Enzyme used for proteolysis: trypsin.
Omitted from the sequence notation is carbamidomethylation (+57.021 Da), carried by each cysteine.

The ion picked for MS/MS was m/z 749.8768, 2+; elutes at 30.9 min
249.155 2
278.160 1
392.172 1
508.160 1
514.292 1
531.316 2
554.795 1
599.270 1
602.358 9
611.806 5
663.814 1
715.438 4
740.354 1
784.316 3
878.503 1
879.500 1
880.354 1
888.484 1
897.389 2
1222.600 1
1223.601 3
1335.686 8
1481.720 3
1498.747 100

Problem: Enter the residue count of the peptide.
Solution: Length: 12 residues.

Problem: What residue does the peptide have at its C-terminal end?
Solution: K, that is, lysine.

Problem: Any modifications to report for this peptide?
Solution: No, there is none to report.

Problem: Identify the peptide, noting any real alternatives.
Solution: YLDDNYLAVERK
P(correct): 99%
Competing matches: n/a

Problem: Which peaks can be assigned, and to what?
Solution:
249.16  a2
392.17  b3
514.29  y4-17
531.32  y4
602.36  y5
611.81  y10(2+)
715.44  y6
784.32  b6
878.50  y7
880.35  b7-17
897.39  b7
1222.60  y10
1335.69  y11
1498.75  prec

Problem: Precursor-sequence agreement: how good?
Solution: The expected m/z is 749.8805, making the error -4.9 ppm.

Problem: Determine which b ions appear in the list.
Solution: b3, b6 and b7.